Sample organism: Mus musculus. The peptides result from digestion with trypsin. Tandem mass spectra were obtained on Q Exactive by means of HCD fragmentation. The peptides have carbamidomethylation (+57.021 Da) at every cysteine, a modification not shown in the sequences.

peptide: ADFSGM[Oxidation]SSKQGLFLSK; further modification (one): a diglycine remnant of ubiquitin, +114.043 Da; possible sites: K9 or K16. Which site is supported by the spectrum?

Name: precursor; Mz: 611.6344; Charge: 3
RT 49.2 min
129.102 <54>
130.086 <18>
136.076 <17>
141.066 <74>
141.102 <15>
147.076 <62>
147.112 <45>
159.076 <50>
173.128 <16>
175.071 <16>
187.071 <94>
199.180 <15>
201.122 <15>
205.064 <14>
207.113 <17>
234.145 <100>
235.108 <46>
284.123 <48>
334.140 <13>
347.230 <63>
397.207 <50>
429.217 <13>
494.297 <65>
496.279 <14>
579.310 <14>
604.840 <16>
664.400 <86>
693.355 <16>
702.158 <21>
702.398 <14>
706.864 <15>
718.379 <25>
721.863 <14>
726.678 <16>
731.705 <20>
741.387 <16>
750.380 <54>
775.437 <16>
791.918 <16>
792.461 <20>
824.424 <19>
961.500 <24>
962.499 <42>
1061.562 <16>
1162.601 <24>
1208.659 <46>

So it is K9: ADFSGM[Oxidation]SSK[GG]QGLFLSK. When tested against y(2) at 234.145, y(4) at 494.297 and y(6) at 664.400, the placement at K9 holds and the placement at K16 does not.

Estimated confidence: 99%
Annotated peaks: 129.102 = y(1)-H2O | 130.086 = y(1)-NH3 | 147.076 = internal SS-CO | 147.112 = y(1) | 159.076 = a(2) | 173.128 = internal LS-CO | 175.071 = internal SS | 187.071 = b(2) | 201.122 = internal LS | 205.064 = internal GM[Oxidation] | 207.113 = internal FS-CO | 234.145 = y(2) | 235.108 = internal FS | 334.140 = b(3) | 347.230 = y(3) | 494.297 = y(4) | 604.840 = y(10)²⁺ | 664.400 = y(6) | 706.864 = y(12)²⁺ | 718.379 = y(13)-CH4SO²⁺ | 750.380 = y(13)²⁺ | 775.437 = y(7)-NH3 | 792.461 = y(7) | 1208.659 = y(10)